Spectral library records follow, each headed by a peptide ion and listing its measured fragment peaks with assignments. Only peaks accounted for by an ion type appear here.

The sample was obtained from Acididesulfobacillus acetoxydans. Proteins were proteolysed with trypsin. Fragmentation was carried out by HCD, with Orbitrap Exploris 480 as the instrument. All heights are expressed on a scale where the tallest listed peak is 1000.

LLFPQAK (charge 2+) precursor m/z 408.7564
#1 101.072(56) [Q immonium]
#2 120.082(317) [F immonium]
#3 129.103(406) [y1-H2O]
#4 147.114(113) [y1]
#5 199.182(930) [a2]
#6 201.126(120) [y2-NH3]
#7 218.151(112) [y2]
#8 226.121(149) [int(PQ)]
#9 227.176(354) [b2]
#10 297.157(130) [int(PQA)]
#11 328.200(95) [y3-H2O]
#12 329.187(61) [y3-NH3]
#13 346.212(111) [y3]
#14 425.253(51) [y4-H2O]
#15 426.235(54) [y4-NH3]
#16 443.263(1000) [y4]
#17 590.333(929) [y5]
#18 703.419(265) [y6]
Confidence in the match: 0.99

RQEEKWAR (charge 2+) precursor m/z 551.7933
#1 101.071(86) [Q immonium]
#2 112.088(44) [R-NH3 immonium]
#3 157.110(91) [y1-H2O]
#4 158.094(22) [y1-NH3]
#5 159.093(35) [W immonium]
#6 175.120(228) [y1]
#7 229.130(18) [y2-NH3]
#8 246.158(25) [y2]
#9 285.168(20) [b2]
#10 386.214(15) [a3]
#11 414.213(44) [b3]
#12 432.236(16) [y3]
#13 464.739(54) [b7 2+]
#14 473.746(27) [y7 2+]
#15 542.793(93) [prec-H2O 2+]
#16 543.280(1000) [prec-NH3 2+]
#17 560.339(103) [y4]
#18 654.323(18) [b5-NH3]
#19 671.352(66) [b5]
#20 689.376(68) [y5]
#21 801.385(24) [y6-NH3]
#22 818.427(52) [y6]
#23 840.411(22) [b6-NH3]
#24 857.432(36) [b6]
#25 900.470(88) [a7]
#26 911.436(18) [b7-NH3]
#27 928.472(148) [b7]
#28 946.482(203) [y7]
Confidence in the match: 0.99